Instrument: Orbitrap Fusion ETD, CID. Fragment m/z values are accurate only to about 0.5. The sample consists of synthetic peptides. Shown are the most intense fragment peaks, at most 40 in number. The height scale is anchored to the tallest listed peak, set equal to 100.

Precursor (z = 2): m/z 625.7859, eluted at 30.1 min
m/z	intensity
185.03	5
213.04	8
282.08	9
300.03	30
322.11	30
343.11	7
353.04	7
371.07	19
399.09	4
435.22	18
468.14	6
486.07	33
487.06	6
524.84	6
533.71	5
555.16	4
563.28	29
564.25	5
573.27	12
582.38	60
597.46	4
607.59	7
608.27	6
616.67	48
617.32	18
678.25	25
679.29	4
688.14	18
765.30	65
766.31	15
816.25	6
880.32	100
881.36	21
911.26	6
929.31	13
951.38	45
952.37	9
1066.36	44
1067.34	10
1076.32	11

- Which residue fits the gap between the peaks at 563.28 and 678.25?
  The difference is 114.97, which corresponds to aspartate (D), residue mass 115.03.

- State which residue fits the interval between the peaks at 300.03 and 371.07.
  A gap of 71.04 fits alanine (A), residue mass 71.04.

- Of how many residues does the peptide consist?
  Residue count: 11.

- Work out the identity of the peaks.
  322.11	y2
435.22	y3
563.28	y4
678.25	y5
765.30	y6
880.32	y7
951.38	y8
1066.36	y9
533.71	y9 2+
582.38	y10 2+
185.03	b2
300.03	b3
371.07	b4
486.07	b5
688.14	b7
816.25	b8
929.31	b9
1076.32	b10
524.84	y9-H2O 2+
282.08	b3-H2O
353.04	b4-H2O
468.14	b5-H2O
555.16	b6-H2O
911.26	b9-H2O
343.11	a4
573.27	b6 or y10-H2O 2+
616.67	p-H2O 2+
487.06	b5 iso1
564.25	y4 iso1
679.29	y5 iso1
766.31	y6 iso1
881.36	y7 iso1
952.37	y8 iso1
1067.34	y9 iso1

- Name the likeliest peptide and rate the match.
  SPDADSDQLFR
Conf.: very strong, 99%

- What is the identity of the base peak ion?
  You are looking at y7 at m/z 880.32, which corresponds to the last 7 residues (DSDQLFR), charge 1+.